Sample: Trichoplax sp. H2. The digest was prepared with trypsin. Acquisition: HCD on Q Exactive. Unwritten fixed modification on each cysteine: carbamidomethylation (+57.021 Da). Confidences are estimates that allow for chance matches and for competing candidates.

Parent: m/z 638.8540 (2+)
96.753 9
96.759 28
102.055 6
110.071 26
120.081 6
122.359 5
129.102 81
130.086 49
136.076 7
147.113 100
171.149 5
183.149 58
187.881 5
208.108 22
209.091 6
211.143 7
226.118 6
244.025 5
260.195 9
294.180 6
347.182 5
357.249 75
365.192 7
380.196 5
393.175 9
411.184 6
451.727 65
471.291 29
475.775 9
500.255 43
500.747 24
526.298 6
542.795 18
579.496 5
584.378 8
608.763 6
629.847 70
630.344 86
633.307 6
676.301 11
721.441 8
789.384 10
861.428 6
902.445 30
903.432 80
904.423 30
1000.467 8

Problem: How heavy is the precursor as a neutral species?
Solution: Mass (neutral) 1275.693 Da, computed as (m/z − 1.00728) × 2.

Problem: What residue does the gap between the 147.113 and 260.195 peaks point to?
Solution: The interval measures 113.082 and matches leucine or isoleucine (L/I), residue mass 113.084.

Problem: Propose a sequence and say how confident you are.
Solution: {"QPTTQHLNPIK": "99%"}

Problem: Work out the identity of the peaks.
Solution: 147.113 y1; 260.195 y2; 357.249 y3; 471.291 y4; 584.378 y5; 721.441 y6; 475.775 y8^2+; 526.298 y9^2+; 226.118 b2; 129.102 y1-H2O; 130.086 y1-NH3; 208.108 b2-H2O; 209.091 b2-NH3; 411.184 b4-NH3; 676.301 b6-NH3; 789.384 b7-NH3; 902.445 b8-H2O; 903.432 b8-NH3; 451.727 b8-H2O^2+; 1000.467 b9-NH3; 500.255 b9-H2O^2+; 500.747 b9-NH3^2+; 629.847 parent-H2O^2+; 630.344 parent-NH3^2+; 183.149 internal PI-CO; 211.143 internal PI; 365.192 internal HLN; 110.071 imm. H

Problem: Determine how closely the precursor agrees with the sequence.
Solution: Calculated m/z 638.8540 implies an error of -0.1 ppm.